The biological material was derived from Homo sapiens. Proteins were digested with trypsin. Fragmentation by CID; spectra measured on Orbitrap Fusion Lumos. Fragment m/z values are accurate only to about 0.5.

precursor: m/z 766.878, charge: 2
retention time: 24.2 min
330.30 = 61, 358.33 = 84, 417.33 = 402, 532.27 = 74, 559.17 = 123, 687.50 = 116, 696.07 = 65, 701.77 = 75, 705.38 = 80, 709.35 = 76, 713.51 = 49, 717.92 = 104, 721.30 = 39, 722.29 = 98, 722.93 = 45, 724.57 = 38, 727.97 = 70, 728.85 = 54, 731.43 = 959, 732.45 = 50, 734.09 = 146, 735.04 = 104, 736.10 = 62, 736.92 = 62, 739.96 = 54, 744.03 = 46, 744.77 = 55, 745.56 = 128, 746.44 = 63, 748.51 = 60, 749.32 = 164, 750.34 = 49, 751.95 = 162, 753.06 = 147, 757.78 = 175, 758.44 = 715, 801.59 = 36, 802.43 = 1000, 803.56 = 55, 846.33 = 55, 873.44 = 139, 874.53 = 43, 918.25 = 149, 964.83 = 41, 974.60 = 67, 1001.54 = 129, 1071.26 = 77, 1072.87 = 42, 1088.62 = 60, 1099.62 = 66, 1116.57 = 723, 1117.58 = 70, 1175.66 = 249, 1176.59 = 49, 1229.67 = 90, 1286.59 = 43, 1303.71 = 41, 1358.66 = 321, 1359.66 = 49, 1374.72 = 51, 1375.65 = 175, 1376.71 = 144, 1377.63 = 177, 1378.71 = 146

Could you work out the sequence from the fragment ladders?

The precursor m/z of 766.878 at charge 2+ translates to a neutral mass of 1531.741 Da.

y ladder as read from the C-terminus, with water plus a proton (19.018) as the base:
y ion 532.27: +513.25 = a mass that would fit K(+229.16) + R
y ion 731.43: +199.16 = a mass that would fit A + Q
y ion 974.60: +243.17 = a mass that would fit D + Q, or E + N, or G + W, or R + S
y ion 1175.66: +201.06 = a mass that would fit N + S
Beyond the last y ion, up to the whole peptide (MH+): 357.09 = Q with the terminal +229.16

b ions: N-terminus first, starting mass one proton (1.007):
b1 358.33: +357.32 = Q with the terminal +229.16
b ion 687.50: +329.17 = a stretch that the mass alone does not identify
b ion 802.43: +114.93 = D
b ion 873.44: +71.01 = A
b ion 1001.54: +128.10 = Q
b ion 1116.57: +115.03 = D
b ion 1229.67: +113.10 = L/I
b ion 1358.66: +128.99 = E
Spacing between the final b ion and MH+ minus water: 156.08 = R

From b 687.50, y 974.60 and the neutral mass: 128.34 = Q

That gives [TMT6plex]-Q[201.06 Da]QDAQDLER; these steps do not settle the rest. L is written for L/I.

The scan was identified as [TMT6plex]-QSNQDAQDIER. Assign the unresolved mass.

SN accounts for the 201.06 gap (calc. 201.075).
Peptide mass: 1531.743 Da (calculated).

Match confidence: almost certain
Fragment annotation: 802.43 [b(5)]; 731.43 [y(6)]; 1116.57 [b(8)]; 417.33 [y(3) or a(2)]; 1358.66 [b(10)]; 1175.66 [y(10)]; 757.78 [p-H2O 2+]; 873.44 [b(6)]; 1001.54 [b(7)]; 687.50 [b(4)]; 1229.67 [b(9)]; 358.33 [b(1)]; 532.27 [y(4)]; 1117.58 [b(8) M+1]; 974.60 [y(8)]; 1099.62 [b(8)-NH3]; 330.30 [a(1)]; 803.56 [b(5) M+1]; 732.45 [y(6) M+1]; 1176.59 [y(10) M+1]; 713.51 [y(6)-H2O]; 1359.66 [b(10) M+1]; 874.53 [b(6) M+1]